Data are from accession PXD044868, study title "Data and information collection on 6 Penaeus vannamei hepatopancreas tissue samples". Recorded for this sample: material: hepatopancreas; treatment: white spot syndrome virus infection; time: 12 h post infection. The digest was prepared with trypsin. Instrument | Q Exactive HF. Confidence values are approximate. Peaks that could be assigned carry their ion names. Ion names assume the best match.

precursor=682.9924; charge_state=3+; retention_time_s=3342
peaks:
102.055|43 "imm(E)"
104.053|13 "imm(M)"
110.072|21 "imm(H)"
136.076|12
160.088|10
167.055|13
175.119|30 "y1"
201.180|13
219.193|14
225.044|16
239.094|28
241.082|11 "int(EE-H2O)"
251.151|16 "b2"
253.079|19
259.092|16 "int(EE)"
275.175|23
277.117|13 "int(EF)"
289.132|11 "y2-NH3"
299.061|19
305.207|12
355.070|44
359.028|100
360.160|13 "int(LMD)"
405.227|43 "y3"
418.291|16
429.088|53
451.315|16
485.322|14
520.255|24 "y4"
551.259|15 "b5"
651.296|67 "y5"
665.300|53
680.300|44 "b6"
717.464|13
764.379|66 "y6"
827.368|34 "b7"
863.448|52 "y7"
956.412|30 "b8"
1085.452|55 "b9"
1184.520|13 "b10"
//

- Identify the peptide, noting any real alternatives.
  1. HLNADEFEEVVLMDVMR (99%)

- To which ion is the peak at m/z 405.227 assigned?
  Peak at m/z 405.227, assigned y3: the last 3 residues (VMR), charge 1+.